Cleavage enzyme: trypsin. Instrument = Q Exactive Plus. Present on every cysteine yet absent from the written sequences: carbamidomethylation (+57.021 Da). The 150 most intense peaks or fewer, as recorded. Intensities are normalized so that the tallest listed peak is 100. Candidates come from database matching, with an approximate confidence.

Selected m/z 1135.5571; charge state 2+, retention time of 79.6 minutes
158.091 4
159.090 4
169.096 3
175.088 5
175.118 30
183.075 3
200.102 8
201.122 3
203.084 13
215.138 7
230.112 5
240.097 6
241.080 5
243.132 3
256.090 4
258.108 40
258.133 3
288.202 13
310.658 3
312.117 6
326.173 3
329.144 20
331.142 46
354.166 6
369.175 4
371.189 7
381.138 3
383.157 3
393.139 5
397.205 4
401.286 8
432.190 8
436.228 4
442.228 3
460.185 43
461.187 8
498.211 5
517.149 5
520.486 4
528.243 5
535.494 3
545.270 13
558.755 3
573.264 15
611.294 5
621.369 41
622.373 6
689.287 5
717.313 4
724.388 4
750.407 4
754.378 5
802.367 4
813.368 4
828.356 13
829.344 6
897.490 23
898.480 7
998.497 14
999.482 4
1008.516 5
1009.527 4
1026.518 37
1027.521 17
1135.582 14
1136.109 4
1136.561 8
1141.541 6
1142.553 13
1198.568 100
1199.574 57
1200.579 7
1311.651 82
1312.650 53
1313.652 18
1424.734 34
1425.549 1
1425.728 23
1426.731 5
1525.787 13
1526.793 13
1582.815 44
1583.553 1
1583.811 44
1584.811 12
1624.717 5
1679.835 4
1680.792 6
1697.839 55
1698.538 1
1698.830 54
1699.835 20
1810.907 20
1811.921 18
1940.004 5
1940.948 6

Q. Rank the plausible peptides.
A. {"MAQEIDGTILGDEFEGYILR": 0.99}

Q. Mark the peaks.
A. 158.091 y1-NH3, 175.088 a2, 175.118 y1, 200.102 internal-AQ, 203.084 b2, 215.138 internal-TI, 230.112 internal-QE-CO, 240.097 internal-QE-H2O, 243.132 internal-EI, 258.108 internal-QE, 288.202 y2, 329.144 internal-AQE, 331.142 b3, 371.189 internal-QEI, 401.286 y3, 432.190 a4, 442.228 internal-AQEI, 460.185 b4, 461.187 b4 isotope, 545.270 a5, 573.264 b5, 621.369 y5, 622.373 y5 isotope, 750.407 y6, 754.378 y13-H2O 2+, 828.356 b8-H2O, 829.344 b8-NH3, 897.490 y7, 1008.516 y8-H2O, 1009.527 y8-H2O isotope, 1026.518 y8, 1027.521 y8 isotope, 1141.541 y9, 1198.568 y10, 1199.574 y10 isotope, 1200.579 y10 2nd isotope, 1311.651 y11, 1312.650 y11 isotope, 1313.652 y11 2nd isotope, 1424.734 y12, 1425.728 y12 isotope, 1426.731 y12 2nd isotope, 1525.787 y13, 1526.793 y13 isotope, 1582.815 y14, 1583.811 y14 isotope, 1584.811 y14 2nd isotope, 1679.835 y15-H2O, 1680.792 y15-NH3, 1697.839 y15, 1698.830 y15 isotope, 1699.835 y15 2nd isotope, 1810.907 y16, 1811.921 y16 isotope

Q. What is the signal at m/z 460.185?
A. Ion b4 is the peak at m/z 460.185: the first 4 residues (MAQE), charge 1+.

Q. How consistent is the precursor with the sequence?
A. Theory gives m/z 1135.5541; the error is then +2.6 ppm.

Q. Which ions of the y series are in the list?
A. y1, y2, y3, y5, y6, y7, y8, y9, y10, y11, y12, y13, y14, y15 and y16.

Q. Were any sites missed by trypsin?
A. There are none.